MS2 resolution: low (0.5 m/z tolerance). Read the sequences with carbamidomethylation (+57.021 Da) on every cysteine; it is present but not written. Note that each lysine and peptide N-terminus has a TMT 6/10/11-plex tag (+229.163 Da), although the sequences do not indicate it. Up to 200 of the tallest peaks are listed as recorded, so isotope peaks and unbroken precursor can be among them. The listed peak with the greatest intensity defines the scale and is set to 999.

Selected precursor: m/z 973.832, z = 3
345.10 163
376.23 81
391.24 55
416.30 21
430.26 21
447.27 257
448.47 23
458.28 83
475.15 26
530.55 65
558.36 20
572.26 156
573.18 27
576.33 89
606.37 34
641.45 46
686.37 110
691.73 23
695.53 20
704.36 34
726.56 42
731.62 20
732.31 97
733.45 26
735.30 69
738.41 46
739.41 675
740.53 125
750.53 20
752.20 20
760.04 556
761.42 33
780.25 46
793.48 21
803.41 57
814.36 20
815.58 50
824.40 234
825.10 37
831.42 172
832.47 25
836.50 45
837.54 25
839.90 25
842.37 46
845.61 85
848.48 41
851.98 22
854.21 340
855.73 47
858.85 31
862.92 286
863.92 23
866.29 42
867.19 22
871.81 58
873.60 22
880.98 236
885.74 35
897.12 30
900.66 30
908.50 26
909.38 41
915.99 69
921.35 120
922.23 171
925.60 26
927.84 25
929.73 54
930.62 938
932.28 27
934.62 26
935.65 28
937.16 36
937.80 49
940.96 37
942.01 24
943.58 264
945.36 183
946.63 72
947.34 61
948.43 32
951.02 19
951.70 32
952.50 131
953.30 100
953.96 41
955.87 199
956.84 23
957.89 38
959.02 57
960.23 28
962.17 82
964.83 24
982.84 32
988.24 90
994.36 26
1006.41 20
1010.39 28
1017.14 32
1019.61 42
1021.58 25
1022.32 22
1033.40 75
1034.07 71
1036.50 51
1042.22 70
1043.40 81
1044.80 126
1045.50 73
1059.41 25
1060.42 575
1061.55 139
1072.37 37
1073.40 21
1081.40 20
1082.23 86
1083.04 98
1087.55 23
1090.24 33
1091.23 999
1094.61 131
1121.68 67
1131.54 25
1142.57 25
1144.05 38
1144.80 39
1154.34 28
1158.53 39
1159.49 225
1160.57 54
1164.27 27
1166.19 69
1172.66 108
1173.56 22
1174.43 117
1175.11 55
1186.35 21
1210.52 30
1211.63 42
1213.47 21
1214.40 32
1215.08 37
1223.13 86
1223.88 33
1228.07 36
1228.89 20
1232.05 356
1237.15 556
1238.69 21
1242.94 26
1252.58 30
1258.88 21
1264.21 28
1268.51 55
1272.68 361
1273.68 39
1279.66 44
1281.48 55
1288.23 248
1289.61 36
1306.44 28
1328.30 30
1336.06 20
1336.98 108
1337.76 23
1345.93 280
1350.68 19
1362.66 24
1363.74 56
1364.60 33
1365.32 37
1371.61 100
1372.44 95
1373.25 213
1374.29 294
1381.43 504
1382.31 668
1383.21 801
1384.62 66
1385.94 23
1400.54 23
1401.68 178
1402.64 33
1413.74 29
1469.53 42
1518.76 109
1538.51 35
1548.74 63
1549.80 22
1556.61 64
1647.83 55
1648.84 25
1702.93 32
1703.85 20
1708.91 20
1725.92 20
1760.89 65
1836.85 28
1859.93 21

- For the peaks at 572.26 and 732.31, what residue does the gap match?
  The gap equals 160.05 and corresponds to cysteine (C) with carbamidomethylation, which has a residue mass of 160.03.

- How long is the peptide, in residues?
  Residues: 18.

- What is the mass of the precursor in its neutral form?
  From (m/z − 1.00728) × 3 we get 2918.474 Da.

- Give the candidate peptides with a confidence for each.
  DINCVNDVLEFCKDYEAK - 99%

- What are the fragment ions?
  345.10 = b1, 376.23 = y1, 447.27 = y2, 458.28 = b2, 572.26 = b3, 573.18 = b3 13C, 576.33 = y3, 686.37 = y7²⁺, 732.31 = b4, 733.45 = b4 13C, 739.41 = y4, 740.53 = y4 13C, 760.04 = y8²⁺, 814.36 = b5-NH3, 824.40 = y9²⁺, 831.42 = b5, 832.47 = b5 13C, 880.98 = y10²⁺, 930.62 = y11²⁺, 945.36 = b6, 988.24 = y12²⁺, 1043.40 = b7-NH3, 1044.80 = y13²⁺, 1060.42 = b7, 1061.55 = b7 13C, 1082.23 = b14-H2O²⁺, 1091.23 = b14²⁺, 1094.61 = y14²⁺, 1159.49 = b8, 1160.57 = b8 13C, 1172.66 = b15²⁺, 1174.43 = y15²⁺, 1211.63 = y6, 1232.05 = y16²⁺, 1237.15 = b16²⁺, 1272.68 = b17²⁺ or b9, 1288.23 = y17²⁺, 1371.61 = y7, 1372.44 = y7 13C, 1401.68 = b10, 1402.64 = b10 13C, 1518.76 = y8, 1548.74 = b11, 1549.80 = b11 13C, 1647.83 = y9, 1648.84 = y9 13C, 1760.89 = y10, 1859.93 = y11

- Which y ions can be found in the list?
  y1, y2, y3, y4, y6, y7, y8, y9, y10, y11, y12, y13, y14, y15, y16 and y17.

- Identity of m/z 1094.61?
  The ion observed at m/z 1094.61 is y14²⁺. It represents the last 14 residues (VNDVLEFCKDYEAK), charge 2+.

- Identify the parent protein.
  Ribonucleases P/MRP protein subunit POP1 (POP1, P41812), residues 699 to 716.

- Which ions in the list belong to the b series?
  b1, b2, b3, b4, b5, b6, b7, b8, b10, b11, b14, b15 and b16.